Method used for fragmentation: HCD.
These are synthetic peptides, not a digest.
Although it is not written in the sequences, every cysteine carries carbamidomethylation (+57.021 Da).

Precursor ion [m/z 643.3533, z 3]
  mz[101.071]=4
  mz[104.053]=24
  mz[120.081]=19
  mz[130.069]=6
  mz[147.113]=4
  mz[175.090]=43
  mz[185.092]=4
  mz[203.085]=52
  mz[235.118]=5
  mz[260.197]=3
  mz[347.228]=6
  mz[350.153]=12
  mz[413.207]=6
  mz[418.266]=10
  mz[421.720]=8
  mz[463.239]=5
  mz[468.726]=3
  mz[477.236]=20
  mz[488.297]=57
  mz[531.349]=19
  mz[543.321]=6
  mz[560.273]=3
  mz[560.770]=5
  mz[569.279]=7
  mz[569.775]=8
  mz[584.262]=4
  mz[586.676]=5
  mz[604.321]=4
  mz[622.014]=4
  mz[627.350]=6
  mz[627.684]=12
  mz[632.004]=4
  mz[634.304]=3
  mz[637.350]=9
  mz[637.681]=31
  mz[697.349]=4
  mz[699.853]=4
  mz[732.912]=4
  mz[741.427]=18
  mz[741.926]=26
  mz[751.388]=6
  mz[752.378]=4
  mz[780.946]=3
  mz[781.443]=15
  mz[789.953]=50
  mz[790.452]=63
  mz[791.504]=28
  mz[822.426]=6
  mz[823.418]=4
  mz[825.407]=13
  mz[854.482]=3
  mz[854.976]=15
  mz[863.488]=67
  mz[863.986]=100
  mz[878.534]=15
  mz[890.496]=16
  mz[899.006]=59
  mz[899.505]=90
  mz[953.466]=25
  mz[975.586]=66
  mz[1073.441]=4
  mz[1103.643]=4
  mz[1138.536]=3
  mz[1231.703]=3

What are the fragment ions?
101.07 imm Q, 104.05 imm M, 120.08 imm F, 147.11 y1, 175.09 a2, 185.09 internal PS, 203.09 b2, 235.12 internal PH, 260.20 y2, 347.23 y3, 350.15 b3, 413.21 b7^2+, 418.27 y4, 468.73 b8-17^2+, 477.24 b8^2+, 488.30 y9^2+, 531.35 y5, 543.32 y10-18^2+, 560.27 b10-18^2+, 560.77 b10-17^2+, 569.28 b10^2+, 584.26 b5, 604.32 internal PHLQQ, 634.30 b11-17^2+, 637.35 parent-18^3+, 637.68 parent-17^3+, 697.35 b6, 732.91 y13-17^2+, 741.43 y13^2+, 741.93 y13^2+ iso1, 780.95 y14-18^2+, 781.44 y14-17^2+, 789.95 y14^2+, 790.45 y14^2+ iso1, 791.50 y7, 825.41 b7, 854.48 y15-18^2+, 854.98 y15-17^2+, 863.49 y15^2+, 863.99 y15^2+ iso1, 878.53 y8, 890.50 y16-17^2+, 899.01 y16^2+, 899.51 y16^2+ iso1, 953.47 b8, 975.59 y9, 1103.64 y10, 1231.70 y11

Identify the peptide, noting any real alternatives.
MAFPHLQQPSFLLASLK
Probability correct: 0.99
Alternative assignments: none